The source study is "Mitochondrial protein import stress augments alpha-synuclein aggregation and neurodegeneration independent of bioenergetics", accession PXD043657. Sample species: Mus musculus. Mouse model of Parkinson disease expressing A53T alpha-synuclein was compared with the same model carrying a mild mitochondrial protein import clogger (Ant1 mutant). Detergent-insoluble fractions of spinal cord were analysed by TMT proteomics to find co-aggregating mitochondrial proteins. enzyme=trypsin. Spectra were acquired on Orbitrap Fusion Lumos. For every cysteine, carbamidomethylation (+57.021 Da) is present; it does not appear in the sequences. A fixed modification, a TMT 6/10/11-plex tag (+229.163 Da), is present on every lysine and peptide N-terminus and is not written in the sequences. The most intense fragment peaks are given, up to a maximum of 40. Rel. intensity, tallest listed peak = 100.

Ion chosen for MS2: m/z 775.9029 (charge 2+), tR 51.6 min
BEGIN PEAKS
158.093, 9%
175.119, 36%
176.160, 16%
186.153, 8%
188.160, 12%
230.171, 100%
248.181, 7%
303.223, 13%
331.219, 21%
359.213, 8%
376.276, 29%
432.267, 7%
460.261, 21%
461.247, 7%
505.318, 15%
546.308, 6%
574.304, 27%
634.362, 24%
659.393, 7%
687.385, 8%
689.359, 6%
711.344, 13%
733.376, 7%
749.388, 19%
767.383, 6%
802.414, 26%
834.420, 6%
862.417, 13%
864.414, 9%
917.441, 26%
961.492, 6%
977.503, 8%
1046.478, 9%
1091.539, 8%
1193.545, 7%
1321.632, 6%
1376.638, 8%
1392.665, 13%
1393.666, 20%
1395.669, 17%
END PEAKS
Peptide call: TENLDDEEK [secure]
Elemental formula: C59[13C]8H109N13[15N]2O26; Calculated mass: 1549.7877 Da; Precursor error: +2.3 ppm; Bonds covered: 8 of 8; Source protein: Plastin-2 (Lcp1, Q61233); Protein positions: 571-579; Order not shown by the fragments: none
Fragment assignments:
mz,ion
230.171,whole tag
376.276,y1
574.304,b3
917.441,b6
802.414,b5
634.362,y3
331.219,b1
460.261,b2
749.388,y4
505.318,y2
303.223,a1
864.414,y5
1046.478,b7
687.385,b4
977.503,y6
1091.539,y7
659.393,a4
432.267,a2
767.383,precursor-NH3++
546.308,a3